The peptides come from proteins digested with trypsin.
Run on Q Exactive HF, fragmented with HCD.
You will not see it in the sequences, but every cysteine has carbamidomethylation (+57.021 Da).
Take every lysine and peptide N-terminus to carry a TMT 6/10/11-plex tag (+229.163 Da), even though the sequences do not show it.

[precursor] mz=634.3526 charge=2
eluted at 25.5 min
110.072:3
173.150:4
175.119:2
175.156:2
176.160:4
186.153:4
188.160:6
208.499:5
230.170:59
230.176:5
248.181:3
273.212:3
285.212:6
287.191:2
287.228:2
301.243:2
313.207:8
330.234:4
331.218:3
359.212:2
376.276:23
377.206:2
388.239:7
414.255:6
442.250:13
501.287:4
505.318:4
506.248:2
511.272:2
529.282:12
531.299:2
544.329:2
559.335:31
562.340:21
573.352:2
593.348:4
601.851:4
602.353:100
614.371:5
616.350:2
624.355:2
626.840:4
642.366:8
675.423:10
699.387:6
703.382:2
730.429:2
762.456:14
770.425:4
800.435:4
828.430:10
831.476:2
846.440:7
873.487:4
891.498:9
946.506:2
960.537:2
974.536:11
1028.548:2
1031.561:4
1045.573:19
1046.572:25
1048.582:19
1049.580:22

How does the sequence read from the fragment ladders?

The precursor at m/z 634.3526 with charge 2+ has a neutral mass of 1266.691 Da.

y series, C-terminal end first, starting from the mass of water plus a proton (19.018):
y1 376.276: +357.258 = K(+229.16)
y2 505.318: +129.042 = E
y3 562.340: +57.022 = G
y4 675.423: +113.083 = L/I
y5 762.456: +87.033 = S
y6 891.498: +129.042 = E
End of the y ladder to MH+: 376.20 = M(+15.99) with the terminal +229.16

With a proton (1.007) as the starting point, the b ladder from the N-terminus reads:
b1 377.206: +376.199 = M(+15.99) with the terminal +229.16
b2 506.248: +129.042 = E

The matched peptide is M(+15.99)ESLGEK, calculated mass 1266.690 Da. The masses do not tell L from I, so that choice is not read from the ladders.

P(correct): 0.99
Assigned peaks: [(230.170, "tag ion"), (376.276, "y1"), (377.206, "b1"), (442.250, "b2-CH4SO"), (505.318, "y2"), (506.248, "b2"), (529.282, "b3-CH4SO"), (544.329, "y3-H2O"), (562.340, "y3"), (602.353, "precursor-CH4SO^2+"), (642.366, "b4-CH4SO"), (675.423, "y4"), (699.387, "b5-CH4SO"), (762.456, "y5"), (828.430, "b6-CH4SO"), (873.487, "y6-H2O"), (891.498, "y6")]